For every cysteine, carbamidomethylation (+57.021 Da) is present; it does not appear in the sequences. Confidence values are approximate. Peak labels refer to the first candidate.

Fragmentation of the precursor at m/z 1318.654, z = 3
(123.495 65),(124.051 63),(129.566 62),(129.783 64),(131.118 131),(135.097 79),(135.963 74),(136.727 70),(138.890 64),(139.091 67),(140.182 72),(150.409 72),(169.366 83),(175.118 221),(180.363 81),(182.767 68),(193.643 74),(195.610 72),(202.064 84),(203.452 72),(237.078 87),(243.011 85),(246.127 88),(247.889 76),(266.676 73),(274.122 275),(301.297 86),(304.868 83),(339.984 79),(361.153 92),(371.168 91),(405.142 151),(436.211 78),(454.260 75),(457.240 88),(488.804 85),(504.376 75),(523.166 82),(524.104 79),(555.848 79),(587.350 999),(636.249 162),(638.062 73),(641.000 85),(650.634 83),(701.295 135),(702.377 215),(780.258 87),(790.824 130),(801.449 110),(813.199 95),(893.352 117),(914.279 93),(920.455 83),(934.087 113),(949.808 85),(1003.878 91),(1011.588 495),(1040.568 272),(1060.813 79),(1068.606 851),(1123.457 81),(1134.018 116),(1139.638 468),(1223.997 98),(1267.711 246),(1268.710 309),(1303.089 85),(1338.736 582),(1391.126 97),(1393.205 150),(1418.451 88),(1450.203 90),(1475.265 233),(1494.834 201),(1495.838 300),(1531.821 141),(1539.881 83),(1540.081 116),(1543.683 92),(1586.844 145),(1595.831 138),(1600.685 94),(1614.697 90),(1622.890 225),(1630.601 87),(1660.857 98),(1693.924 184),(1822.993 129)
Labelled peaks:
175.12: y1
246.13: a2
274.12: b2
361.15: b3
371.17: int NQQ
405.14: int QM[Oxidation]E
523.17: int CSQM[Oxidation]
587.35: y5
636.25: b5
701.30: b6-CH4SO
702.38: y6
801.45: y7
893.35: b7
1011.59: y9
1068.61: y10
1139.64: y11
1267.71: y12
1268.71: y12 isotope
1338.74: y13
1494.83: y15
1495.84: y15 isotope
1622.89: y17
1693.92: y18
Peptide: LCSQM[Oxidation]EQLEQENQQLKEGAAGAGVAQAGPLVDGELLR (prob. 0.90)
Elemental formula: C164H273N49O60S2; Monoisotopic mass: 3952.9259 Da; Explained intensity: 52%; Bond coverage: 16 of 36; Organism: Homo sapiens; Measured neutral mass: 3952.940 Da

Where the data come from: This one is from Homo sapiens. Cleavage enzyme: trypsin. How were the ions fragmented? By HCD.